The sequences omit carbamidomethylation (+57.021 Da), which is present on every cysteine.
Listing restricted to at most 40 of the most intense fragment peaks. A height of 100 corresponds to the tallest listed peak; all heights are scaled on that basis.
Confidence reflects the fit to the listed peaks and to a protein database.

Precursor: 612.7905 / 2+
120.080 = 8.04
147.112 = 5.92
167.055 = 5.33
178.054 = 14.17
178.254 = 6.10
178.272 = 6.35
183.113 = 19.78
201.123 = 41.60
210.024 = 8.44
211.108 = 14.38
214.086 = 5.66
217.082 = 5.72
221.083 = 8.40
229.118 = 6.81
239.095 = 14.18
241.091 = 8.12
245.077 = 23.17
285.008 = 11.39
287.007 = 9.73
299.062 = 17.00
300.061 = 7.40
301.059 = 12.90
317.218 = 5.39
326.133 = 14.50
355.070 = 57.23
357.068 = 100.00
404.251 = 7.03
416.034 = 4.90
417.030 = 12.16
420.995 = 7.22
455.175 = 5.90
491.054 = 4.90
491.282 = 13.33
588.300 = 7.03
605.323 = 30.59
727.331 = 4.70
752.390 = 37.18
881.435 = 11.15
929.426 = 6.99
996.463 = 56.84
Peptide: EVDEFNSSGLK (99%)
Elemental formula: C52H81N13O21 | Error: -0.4 ppm | Intensity explained: 45% | Cleavages seen: 8 of 10 | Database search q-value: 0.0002 | Measured neutral mass: 1223.566 Da
Assigned peaks:
120.080	Imm-F
147.112	y(1)
201.123	a(2)
211.108	b(2)-H2O
217.082	internal DE-CO
229.118	b(2)
245.077	internal DE
317.218	y(3)
326.133	b(3)-H2O
404.251	y(4)
455.175	b(4)-H2O
491.282	y(5)
588.300	y(6)-NH3
605.323	y(6)
752.390	y(7)
881.435	y(8)
996.463	y(9)

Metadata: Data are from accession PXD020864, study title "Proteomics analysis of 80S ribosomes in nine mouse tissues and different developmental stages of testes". Sample origin: Mus musculus. Conditions of this sample: material: testis; time: 4 weeks postnatal; extract: 80S ribosome (monosome) proteins. Digestion was done with trypsin. Instrument: Orbitrap Fusion Lumos; fragmentation: HCD.